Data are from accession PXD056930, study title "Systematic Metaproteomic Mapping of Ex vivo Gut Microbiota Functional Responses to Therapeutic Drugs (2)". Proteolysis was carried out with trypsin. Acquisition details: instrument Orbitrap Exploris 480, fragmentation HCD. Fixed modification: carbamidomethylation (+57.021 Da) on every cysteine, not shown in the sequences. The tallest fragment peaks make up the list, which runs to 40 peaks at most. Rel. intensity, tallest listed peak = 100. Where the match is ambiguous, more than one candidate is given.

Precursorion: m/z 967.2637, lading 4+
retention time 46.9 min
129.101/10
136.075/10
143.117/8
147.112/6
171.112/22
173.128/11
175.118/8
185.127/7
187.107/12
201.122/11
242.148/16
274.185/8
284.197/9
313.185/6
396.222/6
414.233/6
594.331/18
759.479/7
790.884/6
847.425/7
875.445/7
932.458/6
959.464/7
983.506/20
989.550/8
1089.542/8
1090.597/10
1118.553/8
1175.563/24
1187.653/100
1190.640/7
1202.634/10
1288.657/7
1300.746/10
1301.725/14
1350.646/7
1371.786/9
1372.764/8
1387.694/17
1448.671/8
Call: VALQTAAAVMGGTQSLHTNSKDEALALPTTESVTIALR (tentative)
Measured neutral mass: 3865.026 Da
Peak labels: 143.117 (a2) | 171.112 (b2) | 173.128 (int(SL-CO)) | 175.118 (y1) | 185.127 (int(AL)) | 187.107 (int(SV)) | 201.122 (int(SL)) | 242.148 (int(LQ)) | 284.197 (b3) | 313.185 (int(ALQ)) | 414.233 (int(ALQT)) | 594.331 (y11²⁺) | 759.479 (y7) | 989.550 (y9) | 1090.597 (y10) | 1187.653 (y11) | 1300.746 (y12) | 1371.786 (y13)